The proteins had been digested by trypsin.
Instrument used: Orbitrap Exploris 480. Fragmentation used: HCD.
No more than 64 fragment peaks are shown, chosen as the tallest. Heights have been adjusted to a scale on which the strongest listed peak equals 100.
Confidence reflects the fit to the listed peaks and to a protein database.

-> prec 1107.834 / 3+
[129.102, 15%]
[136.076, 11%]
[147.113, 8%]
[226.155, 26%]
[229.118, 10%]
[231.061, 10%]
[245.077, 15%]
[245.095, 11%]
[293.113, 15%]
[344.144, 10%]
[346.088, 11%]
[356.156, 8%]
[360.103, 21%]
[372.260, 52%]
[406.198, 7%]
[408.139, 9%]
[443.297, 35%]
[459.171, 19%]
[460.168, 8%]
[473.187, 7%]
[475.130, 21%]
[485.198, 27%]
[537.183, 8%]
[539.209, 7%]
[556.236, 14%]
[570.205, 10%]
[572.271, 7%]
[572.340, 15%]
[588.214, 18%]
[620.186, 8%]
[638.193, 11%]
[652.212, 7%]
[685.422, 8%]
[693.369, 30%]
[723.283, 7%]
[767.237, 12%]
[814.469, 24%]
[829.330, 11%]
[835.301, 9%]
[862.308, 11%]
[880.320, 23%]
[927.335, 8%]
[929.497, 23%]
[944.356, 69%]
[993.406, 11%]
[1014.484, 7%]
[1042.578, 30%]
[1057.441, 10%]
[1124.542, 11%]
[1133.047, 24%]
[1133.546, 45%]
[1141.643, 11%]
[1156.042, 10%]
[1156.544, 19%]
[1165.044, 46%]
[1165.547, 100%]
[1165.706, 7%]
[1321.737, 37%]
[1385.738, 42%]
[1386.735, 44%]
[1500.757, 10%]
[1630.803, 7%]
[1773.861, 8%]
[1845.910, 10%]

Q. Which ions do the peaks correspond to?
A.
- 1165.547: y22^2+ iso1
- 372.260: y3
- 1165.044: y22^2+
- 1133.546: y22-CH4SO^2+ iso1
- 1386.735: y12 iso1
- 1385.738: y12
- 1321.737: y12-CH4SO
- 443.297: y4
- 1042.578: y9
- 693.369: y12^2+
- 485.198: int(PGSNE)
- 226.155: int(PK)
- 1133.047: y22-CH4SO^2+
- 814.469: y7
- 880.320: b7
- 929.497: y8
- 475.130: int(DDDE)
- 360.103: int(DDE)
- 459.171: b4
- 1156.544: y22-H2O^2+ iso1
- 588.214: b5
- 572.340: y5
- 129.102: y1-H2O
- 245.077: int(DE)
- 293.113: int(EY)
- 556.236: int(PGSNEA)
- 245.095: int(PM(+15.99))
- 862.308: b7-H2O
- 1141.643: y10
- 346.088: int(DDD)
- 136.076: immonium Y
- 993.406: b8
- 570.205: b5-H2O
- 1500.757: y13
- 229.118: b2
- 1156.042: y22-H2O^2+
- 231.061: int(DD)
- 344.144: b3
- 408.139: int(DEY)
- 356.156: int(PGSN)
- 685.422: y6
- 147.113: y1
- 1773.861: y16
- 537.183: int(DEYE)
- 406.198: int(YEL)
- 572.271: int(PM(+15.99)VID)

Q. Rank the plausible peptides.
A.
#1 LDDDEYELPGSNEAGSEDPM(+15.99)VIDELEAPKK [99%]

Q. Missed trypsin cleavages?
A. Total missed: 1 (after K29).

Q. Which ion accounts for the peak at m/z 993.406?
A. m/z 993.406 is assigned as b8, that is, the first 8 residues (LDDDEYEL), charge 1+.

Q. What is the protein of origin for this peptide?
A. Eukaryotic translation initiation factor 5B (AXG93_4242s1090, A0A176VVP8), residues 298 to 327 (not unique: other genes encoding it, 1).